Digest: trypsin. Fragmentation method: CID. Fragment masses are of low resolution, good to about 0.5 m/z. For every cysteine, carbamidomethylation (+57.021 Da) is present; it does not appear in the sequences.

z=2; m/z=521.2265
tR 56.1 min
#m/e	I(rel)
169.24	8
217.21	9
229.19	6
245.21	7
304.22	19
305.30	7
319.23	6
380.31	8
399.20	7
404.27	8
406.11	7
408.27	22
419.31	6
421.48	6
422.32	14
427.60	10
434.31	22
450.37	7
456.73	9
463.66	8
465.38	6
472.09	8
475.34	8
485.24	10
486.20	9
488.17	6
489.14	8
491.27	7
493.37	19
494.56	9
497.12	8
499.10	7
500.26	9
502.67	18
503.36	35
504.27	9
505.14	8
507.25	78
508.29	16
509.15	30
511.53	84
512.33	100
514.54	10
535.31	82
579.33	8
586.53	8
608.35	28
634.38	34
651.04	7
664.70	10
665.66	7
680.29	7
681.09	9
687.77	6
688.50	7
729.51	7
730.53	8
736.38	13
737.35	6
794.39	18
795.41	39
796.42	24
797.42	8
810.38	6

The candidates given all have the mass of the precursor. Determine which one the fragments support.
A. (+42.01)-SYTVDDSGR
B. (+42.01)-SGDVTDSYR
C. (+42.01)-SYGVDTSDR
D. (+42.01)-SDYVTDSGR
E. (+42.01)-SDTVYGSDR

Choice D ((+42.01)-SDYVTDSGR). The number of matched b and y ions is 7 for A, 2 for B, 2 for C, 13 for D and 8 for E.

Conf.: 99%
Ion assignments: 512.33 is parent-H2O++, 535.31 is y5+, 507.25 is b4+, 634.38 is y6+, 608.35 is b5+, 408.27 is b3+, 434.31 is y4+, 508.29 is b4+ M+1, 217.21 is a2+, 456.73 is y8++, 797.42 is y7+, 380.31 is a3+, 245.21 is b2+, 810.38 is b7+, 319.23 is y3+